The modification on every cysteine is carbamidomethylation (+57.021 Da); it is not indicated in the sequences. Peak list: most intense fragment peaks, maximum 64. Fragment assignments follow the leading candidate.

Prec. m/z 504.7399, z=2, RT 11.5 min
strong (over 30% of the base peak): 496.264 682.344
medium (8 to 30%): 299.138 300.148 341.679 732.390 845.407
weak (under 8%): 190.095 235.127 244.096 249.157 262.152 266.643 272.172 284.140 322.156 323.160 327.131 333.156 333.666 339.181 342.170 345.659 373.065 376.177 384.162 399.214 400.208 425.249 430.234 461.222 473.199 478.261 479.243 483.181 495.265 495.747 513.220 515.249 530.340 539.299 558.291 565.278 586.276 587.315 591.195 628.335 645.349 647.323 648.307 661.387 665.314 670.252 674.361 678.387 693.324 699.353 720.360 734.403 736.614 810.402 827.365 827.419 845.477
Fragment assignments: 262.152 -> y2, 399.214 -> y3, 496.264 -> y4, 682.344 -> y5, 341.679 -> y5++, 845.407 -> y6, 327.131 -> b2, 513.220 -> b3, 478.261 -> y4-H2O, 479.243 -> y4-NH3, 665.314 -> y5-NH3, 333.156 -> y5-NH3++, 299.138 -> a2, 284.140 -> internal WP
Possible sequences: {"YYWPHSR": "98%"}
Modified residues: none
Chemical formula: C49H61N13O11
Monoisotopic mass: 1007.4613 Da
Share of listed intensity explained: 62%
Backbone bonds with an ion: 5 of 6
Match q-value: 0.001
Organism: Escherichia coli
Precursor neutral mass: 1007.465 Da
Order not shown by the fragments: S6-R7

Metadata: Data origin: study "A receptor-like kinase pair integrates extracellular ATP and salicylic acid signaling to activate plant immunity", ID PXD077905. Species sampled: Escherichia coli. Experimental condition: material: recombinant protein gel band from in vitro kinase reaction; extract: in-gel trypsin digest. The protein sample was treated with trypsin for digestion. Instrument used: timsTOF Pro 2.